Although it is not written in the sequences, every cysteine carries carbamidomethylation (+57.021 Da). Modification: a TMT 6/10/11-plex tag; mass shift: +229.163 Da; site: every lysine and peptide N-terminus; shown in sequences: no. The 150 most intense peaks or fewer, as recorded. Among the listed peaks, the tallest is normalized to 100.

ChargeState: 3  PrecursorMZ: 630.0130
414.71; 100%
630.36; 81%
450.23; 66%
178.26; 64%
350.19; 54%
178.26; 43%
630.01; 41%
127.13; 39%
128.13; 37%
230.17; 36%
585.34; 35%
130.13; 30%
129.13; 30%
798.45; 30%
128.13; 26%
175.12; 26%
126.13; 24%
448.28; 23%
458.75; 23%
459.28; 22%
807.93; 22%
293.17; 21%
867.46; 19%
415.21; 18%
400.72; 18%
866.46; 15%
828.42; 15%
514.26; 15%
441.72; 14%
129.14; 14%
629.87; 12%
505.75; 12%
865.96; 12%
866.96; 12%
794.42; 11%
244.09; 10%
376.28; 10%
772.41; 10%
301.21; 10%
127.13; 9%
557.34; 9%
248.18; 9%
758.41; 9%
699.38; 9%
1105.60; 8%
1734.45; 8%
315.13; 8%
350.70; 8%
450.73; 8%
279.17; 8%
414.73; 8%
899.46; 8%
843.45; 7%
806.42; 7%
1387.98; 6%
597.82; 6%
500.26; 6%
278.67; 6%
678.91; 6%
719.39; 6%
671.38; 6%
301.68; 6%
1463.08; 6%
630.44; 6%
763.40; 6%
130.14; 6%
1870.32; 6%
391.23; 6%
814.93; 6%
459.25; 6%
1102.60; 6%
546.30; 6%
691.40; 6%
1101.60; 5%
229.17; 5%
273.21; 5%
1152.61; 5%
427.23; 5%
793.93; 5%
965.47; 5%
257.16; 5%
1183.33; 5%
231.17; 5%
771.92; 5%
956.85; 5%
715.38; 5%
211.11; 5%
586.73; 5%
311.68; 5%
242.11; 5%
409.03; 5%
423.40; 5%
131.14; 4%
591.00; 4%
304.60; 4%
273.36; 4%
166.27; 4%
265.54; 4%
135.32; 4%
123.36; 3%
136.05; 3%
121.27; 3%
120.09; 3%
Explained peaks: 175.12 y1 +R | 798.45 y8 | 715.38 y13^2 | 794.42 y15^2 +AS | 301.21 b1 +A | 459.28 b3 +AS | 719.39 b5 +PY | 806.42 b6 +S | 772.41 b13^2 | 807.93 b14^2 +A | 257.16 y2-17 | 1152.61 y11-17 | 763.40 b13-18^2 | 273.21 a1 | 691.40 a5 | 630.01 p^3 | 230.17 cleaved tag | 126.13 reporter | 127.13 reporter | 127.13 reporter | 128.13 reporter | 128.13 reporter | 129.13 reporter | 129.14 reporter | 130.13 reporter | 130.14 reporter | 131.14 reporter | 231.17 cleaved tag M+1
Best hit: AASPYSQRPASPTAVR
How sure: firm, 99%
Next best: none in contention
Modifications: only the fixed ones
Chemical formula: C79[13C]4H135N24[15N]O25
Mass error: +0.3 ppm
Share of listed intensity explained: 32%
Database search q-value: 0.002
Precursor neutral mass: 1887.017 Da
Order taken from the database: A2-S3, P4-Y5, Q7-R8, P9-T13

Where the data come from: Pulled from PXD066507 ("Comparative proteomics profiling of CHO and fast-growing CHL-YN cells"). This sample is of Cricetulus griseus origin. RIPA lysis, DTT/iodoacetamide, SP3 cleanup, on-bead trypsin digestion, TMT10plex labelling, pooling, basic reversed-phase fractionation into 24 fractions; nanoLC C18 90 min gradient, Orbitrap Fusion Lumos, data-dependent top-15 HCD MS2. Sample details: tmt channels: CHO-K1-IgG cells, CHL-YN-IgG cells, lung tissue (triplicates); fraction: 23. Enzyme used for proteolysis: trypsin. The measurements used Orbitrap Fusion Lumos as the mass spectrometer and HCD for fragmentation.